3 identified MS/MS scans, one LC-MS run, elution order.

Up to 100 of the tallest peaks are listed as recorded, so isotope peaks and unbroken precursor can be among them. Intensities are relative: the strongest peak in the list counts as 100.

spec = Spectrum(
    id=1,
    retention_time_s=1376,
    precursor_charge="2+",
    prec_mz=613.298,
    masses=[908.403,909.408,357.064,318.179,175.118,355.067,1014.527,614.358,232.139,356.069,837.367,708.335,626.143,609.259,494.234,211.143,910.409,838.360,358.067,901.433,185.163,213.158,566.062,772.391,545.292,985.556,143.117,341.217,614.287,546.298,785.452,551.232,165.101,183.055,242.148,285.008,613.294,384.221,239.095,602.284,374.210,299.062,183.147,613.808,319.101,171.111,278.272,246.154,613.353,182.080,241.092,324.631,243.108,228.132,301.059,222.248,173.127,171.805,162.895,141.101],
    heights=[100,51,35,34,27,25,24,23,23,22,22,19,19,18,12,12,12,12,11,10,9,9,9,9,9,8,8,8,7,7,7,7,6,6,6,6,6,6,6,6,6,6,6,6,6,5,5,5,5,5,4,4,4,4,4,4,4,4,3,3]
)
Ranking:
1. (ac)-FKAEVDFDGR [high]
Species: Homo sapiens
Fragment matches: y1 = 175.12; y2 = 232.14; b2 = 318.18; y4 = 494.23; y5 = 609.26; p 2+ = 613.29; y7 = 837.37; y8 = 908.40; y8 isotope = 909.41; y8 2nd isotope = 910.41

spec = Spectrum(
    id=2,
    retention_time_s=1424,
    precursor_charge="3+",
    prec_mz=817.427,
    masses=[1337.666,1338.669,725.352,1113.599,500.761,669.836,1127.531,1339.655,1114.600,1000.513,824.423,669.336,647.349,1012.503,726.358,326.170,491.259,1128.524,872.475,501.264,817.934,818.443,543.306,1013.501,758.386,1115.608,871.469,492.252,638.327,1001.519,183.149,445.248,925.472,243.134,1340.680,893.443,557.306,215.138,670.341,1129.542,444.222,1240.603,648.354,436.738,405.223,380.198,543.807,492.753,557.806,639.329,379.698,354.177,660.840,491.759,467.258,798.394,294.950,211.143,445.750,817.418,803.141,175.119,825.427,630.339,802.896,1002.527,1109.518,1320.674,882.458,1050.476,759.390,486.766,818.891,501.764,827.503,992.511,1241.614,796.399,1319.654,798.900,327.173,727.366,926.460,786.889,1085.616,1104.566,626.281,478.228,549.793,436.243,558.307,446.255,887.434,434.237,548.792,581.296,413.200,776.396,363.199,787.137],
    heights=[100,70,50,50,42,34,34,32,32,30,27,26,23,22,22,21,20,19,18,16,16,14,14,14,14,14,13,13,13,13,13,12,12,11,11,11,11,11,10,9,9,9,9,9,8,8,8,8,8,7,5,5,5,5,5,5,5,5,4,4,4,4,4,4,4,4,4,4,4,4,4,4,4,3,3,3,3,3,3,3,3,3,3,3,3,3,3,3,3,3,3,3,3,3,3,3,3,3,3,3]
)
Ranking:
1. (ac)-LEPHKPQQIPIDSTVSFGASTR [fairly high]
2. LEPHK(ac)PQQIPIDSTVSFGASTR [very low]
Positional isomers that this scan does not fully resolve.
Species: Homo sapiens
Fragment matches (first sequence): y1 = 175.12; int(IP-CO) = 183.15; int(IP) = 211.14; int(PID) = 326.17; int(PID) isotope = 327.17; y7-H2O 2+ = 354.18; y3 = 363.20; int(PIDS) = 413.20; y4 = 434.24; b7 2+ = 436.74; int(PQQI) = 467.26; y5 = 491.26; b8-NH3 2+ = 492.25; b8-NH3 2+ isotope = 492.75; b8 2+ = 500.76; b8 2+ isotope = 501.26; b8 2+ 2nd isotope = 501.76; b9-NH3 2+ = 548.79; b9 2+ = 557.31; b9 2+ isotope = 557.81; b9 2+ 2nd isotope = 558.31; y6 = 638.33; y6 isotope = 639.33; b5 = 647.35; b5 isotope = 648.35; y13 2+ = 669.34; y13 2+ isotope = 669.84; y13 2+ 2nd isotope = 670.34; y7 = 725.35; y7 isotope = 726.36; y7 2nd isotope = 727.37; y8 = 824.42; y8 isotope = 825.43; b7 = 872.48; y17-H2O 2+ = 893.44; y9 = 925.47; b8 = 1000.51; b8 isotope = 1001.52; b8 2nd isotope = 1002.53; y10 = 1012.50; y10 isotope = 1013.50; y11-H2O = 1109.52; b9 = 1113.60; b9 isotope = 1114.60; b9 2nd isotope = 1115.61; y11 = 1127.53; y12 = 1240.60; y12 isotope = 1241.61; y13-H2O = 1319.65; y13 = 1337.67; y13 isotope = 1338.67

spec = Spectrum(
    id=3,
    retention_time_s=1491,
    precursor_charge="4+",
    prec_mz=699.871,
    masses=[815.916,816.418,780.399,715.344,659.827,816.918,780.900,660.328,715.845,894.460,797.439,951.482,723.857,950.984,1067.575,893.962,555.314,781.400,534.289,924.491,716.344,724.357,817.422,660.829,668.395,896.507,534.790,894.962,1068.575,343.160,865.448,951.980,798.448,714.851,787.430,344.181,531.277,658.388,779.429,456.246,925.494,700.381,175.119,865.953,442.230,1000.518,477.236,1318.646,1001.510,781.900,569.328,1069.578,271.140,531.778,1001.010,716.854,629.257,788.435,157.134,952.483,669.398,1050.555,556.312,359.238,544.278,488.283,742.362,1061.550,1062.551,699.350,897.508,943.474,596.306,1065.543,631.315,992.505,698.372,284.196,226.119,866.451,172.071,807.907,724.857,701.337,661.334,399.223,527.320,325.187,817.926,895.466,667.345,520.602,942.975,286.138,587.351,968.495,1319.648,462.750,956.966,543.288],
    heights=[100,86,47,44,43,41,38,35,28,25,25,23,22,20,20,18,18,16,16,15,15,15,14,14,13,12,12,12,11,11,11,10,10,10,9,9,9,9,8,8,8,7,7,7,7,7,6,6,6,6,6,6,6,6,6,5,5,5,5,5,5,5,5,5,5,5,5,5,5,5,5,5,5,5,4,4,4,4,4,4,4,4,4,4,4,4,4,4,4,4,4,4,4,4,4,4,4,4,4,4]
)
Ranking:
1. (ac)-VGDKLLEVNGVALQGAEHHEAVEALR [high]
Species: Homo sapiens
Fragment matches: int(NG) = 172.07; y1 = 175.12; int(VNG) = 271.14; int(VAL) = 284.20; a3 = 286.14; int(EVN) = 343.16; y3 = 359.24; b7 2+ = 399.22; b4 = 442.23; int(LEVN) = 456.25; y8 2+ = 462.75; y4 = 488.28; y14 3+ = 520.60; a5 = 527.32; y9 2+ = 531.28; y9 2+ isotope = 531.78; b10 2+ = 534.29; b10 2+ isotope = 534.79; y15 3+ = 544.28; b5 = 555.31; y5 = 587.35; y17 3+ = 596.31; y11 2+ = 631.32; y6 = 658.39; y12 2+ = 659.83; y12 2+ isotope = 660.33; y12 2+ 2nd isotope = 660.83; y12 2+ 3rd isotope = 661.33; y19 3+ = 667.35; b6 = 668.40; b6 isotope = 669.40; y13-H2O 2+ = 714.85; y13-NH3 2+ = 715.34; y13-NH3 2+ isotope = 715.85; y13-NH3 2+ 2nd isotope = 716.34; y13 2+ = 723.86; y13 2+ isotope = 724.36; y13 2+ 2nd isotope = 724.86; b7-H2O = 779.43; y14 2+ = 780.40; y14 2+ isotope = 780.90; y14 2+ 2nd isotope = 781.40; y14 2+ 3rd isotope = 781.90; y7 = 787.43; y7 isotope = 788.44; b7 = 797.44; b7 isotope = 798.45; y15 2+ = 815.92; y15 2+ isotope = 816.42; y15 2+ 2nd isotope = 816.92; y15 2+ 3rd isotope = 817.42; y16 2+ = 865.45; y16 2+ isotope = 865.95; y16 2+ 2nd isotope = 866.45; y17 2+ = 893.96; y17 2+ isotope = 894.46; y17 2+ 2nd isotope = 894.96; y17 2+ 3rd isotope = 895.47; b8 = 896.51; b8 isotope = 897.51; y8 = 924.49; y8 isotope = 925.49; y18 2+ = 950.98; y18 2+ isotope = 951.48; y18 2+ 2nd isotope = 951.98; y18 2+ 3rd isotope = 952.48; y19 2+ = 1000.52; b10-NH3 = 1050.56; y9 = 1061.55; y9 isotope = 1062.55; b10 = 1067.58; b10 isotope = 1068.58; b10 2nd isotope = 1069.58; y12 = 1318.65; y12 isotope = 1319.65

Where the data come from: Material from Homo sapiens was analysed. Sample conditions: run type: fraction series; strain: Jurkat; material: cell lysate; extract: ubiquitinated peptides (COFRADIC enrichment); method: Q Exactive. Protein cleavage by trypsin. MS2 fragmentation method: HCD.